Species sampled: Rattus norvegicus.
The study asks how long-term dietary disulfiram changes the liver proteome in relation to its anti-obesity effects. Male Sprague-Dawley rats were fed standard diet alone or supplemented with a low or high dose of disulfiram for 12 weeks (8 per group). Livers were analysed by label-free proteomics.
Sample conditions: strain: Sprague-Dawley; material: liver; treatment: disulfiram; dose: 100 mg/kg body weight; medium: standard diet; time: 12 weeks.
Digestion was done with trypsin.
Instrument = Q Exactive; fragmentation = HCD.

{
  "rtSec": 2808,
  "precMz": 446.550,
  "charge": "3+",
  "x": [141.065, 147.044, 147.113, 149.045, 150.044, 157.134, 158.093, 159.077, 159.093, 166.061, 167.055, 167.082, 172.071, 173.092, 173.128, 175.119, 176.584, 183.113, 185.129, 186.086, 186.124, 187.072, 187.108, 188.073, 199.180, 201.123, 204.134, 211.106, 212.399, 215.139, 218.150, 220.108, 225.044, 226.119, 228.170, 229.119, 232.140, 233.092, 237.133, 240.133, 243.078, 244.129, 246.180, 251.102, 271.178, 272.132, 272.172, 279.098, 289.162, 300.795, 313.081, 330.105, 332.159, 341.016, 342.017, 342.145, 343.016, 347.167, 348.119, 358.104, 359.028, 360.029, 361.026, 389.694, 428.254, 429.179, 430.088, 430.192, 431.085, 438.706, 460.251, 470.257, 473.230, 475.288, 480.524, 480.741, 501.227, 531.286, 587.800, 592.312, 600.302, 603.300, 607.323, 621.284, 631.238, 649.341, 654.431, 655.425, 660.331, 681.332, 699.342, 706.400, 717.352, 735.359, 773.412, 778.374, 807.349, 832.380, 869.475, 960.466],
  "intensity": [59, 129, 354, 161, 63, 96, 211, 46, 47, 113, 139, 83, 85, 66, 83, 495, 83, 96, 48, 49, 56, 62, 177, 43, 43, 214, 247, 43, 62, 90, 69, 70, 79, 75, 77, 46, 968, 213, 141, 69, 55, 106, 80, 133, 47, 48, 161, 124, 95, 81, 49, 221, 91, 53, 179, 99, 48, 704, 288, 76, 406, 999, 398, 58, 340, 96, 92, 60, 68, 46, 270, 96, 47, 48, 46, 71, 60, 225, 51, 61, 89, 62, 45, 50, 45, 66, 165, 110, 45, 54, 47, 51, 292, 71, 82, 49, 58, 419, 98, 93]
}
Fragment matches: {"175.119": "y1 +R", "232.140": "y2 +G", "347.167": "y3 +D", "460.251": "y4 +I", "531.286": "y5 +A", "660.331": "y6 +E", "717.352": "y7 +G", "832.380": "y8 +D", "960.466": "y9 +K", "480.741": "y9^2", "279.098": "b2 +YD", "621.284": "b5 +VKD", "807.349": "b7 +GE", "158.093": "y1-NH3", "699.342": "y7-H2O", "251.102": "a2", "430.192": "internal-KDGE"}
Hits:
* YDVKDGEAIDGR: 0.99
Chemical formula: C56H88N16O22; Calculated monoisotopic mass: 1336.6259 Da; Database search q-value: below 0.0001; Protein: IQ motif containing GTPase activating protein 2 (Iqgap2, A0A8I6AM38); Protein's organism: Rattus norvegicus; Observed mass: 1336.628 Da; Order not shown by the fragments: Y1-D2